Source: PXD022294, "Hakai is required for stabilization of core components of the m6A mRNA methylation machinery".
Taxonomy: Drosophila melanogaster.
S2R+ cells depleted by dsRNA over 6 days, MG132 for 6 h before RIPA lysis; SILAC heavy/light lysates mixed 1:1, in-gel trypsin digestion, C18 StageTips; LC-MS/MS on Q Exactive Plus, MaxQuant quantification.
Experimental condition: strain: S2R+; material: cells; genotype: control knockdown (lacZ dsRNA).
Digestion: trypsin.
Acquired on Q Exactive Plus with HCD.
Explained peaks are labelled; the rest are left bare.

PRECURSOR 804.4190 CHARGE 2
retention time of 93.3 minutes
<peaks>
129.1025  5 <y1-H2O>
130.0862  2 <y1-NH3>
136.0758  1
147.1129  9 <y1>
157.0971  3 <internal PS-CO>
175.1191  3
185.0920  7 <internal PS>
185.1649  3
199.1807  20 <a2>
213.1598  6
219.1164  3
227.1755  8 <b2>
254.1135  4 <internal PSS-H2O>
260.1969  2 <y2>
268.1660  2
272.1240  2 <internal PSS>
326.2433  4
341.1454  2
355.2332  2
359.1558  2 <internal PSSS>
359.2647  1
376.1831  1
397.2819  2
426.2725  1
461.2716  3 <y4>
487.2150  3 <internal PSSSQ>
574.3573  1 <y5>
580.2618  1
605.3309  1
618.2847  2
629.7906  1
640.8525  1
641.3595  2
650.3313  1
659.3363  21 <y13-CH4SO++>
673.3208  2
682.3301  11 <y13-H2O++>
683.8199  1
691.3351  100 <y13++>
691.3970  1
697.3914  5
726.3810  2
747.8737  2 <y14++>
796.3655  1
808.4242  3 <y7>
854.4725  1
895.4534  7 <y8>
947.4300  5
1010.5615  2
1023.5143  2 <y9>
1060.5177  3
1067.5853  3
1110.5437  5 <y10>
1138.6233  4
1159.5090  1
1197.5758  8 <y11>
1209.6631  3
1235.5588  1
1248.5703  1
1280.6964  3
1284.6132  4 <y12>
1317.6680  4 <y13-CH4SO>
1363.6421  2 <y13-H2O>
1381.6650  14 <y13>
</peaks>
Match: IIPSSSQSSM[Oxidation]LSNIK
How sure: firm
Alternative assignments: none found
Source protein: E3 ubiquitin-protein ligase hyd (hyd, P51592) | Position in protein: 1101-1115 | Protein's organism: Drosophila melanogaster | Observed mass: 1606.823 Da | Residues whose order the peaks leave open: S9-M10, S12-N13